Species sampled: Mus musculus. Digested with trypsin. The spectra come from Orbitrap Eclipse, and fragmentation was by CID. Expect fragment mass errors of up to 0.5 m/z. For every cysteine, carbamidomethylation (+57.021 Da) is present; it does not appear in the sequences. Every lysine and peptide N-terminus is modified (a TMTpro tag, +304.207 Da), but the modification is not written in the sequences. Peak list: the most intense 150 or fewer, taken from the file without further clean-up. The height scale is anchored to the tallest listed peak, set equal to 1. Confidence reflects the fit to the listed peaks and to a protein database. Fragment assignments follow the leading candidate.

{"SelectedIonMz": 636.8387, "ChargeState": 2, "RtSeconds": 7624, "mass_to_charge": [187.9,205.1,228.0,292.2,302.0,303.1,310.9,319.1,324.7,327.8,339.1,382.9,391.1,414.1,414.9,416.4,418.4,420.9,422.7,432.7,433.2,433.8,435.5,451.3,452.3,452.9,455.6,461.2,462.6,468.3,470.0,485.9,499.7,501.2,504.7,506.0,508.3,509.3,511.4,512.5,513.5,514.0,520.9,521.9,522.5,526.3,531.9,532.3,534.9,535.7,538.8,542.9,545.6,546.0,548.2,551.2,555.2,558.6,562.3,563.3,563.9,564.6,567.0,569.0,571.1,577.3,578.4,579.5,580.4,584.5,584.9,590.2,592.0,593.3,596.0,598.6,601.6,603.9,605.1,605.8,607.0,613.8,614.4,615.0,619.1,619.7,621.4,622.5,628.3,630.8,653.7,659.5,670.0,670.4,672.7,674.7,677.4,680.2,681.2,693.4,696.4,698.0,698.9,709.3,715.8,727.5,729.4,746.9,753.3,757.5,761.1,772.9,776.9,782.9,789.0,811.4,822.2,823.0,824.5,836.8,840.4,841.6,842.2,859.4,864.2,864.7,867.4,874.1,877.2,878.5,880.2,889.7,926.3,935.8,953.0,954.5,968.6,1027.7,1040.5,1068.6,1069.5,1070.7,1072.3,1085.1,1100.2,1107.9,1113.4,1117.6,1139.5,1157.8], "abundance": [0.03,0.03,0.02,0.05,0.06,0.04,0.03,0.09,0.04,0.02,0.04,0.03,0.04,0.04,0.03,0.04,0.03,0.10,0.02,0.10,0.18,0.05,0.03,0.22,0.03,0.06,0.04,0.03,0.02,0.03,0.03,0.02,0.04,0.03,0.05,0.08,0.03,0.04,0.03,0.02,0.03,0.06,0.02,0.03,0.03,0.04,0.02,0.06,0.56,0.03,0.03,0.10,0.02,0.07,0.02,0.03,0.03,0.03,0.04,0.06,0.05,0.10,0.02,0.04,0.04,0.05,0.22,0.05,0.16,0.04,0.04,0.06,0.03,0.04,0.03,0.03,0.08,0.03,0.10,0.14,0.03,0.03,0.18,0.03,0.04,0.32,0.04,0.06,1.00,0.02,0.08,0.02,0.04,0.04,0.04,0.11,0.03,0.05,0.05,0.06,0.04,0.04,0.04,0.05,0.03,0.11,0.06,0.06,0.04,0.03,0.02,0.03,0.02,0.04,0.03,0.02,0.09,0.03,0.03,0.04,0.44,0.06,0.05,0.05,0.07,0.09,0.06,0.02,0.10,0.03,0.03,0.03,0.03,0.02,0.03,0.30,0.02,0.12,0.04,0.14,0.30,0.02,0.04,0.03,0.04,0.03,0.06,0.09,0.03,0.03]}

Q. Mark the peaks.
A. y1+ = 205.1; y2+ = 319.1; y3+ or b1+ = 433.2; b2-H2O+ = 562.3; b2-NH3+ = 563.3; b2+ = 580.4; parent-H2O++ = 628.3; y5+ = 693.4; b3+ = 727.5; y6+ or b4+ = 840.4; b5+ = 954.5; b6+ = 1068.6

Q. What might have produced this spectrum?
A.
1) QFFLNNW | 95%

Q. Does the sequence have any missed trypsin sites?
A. The peptide contains none.

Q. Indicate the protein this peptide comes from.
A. FRY like transcription coactivator (Fryl, F8VQ05), residues 327 to 333.

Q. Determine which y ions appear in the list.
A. y1, y2 and y5.

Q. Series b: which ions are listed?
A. b2, b3, b5 and b6.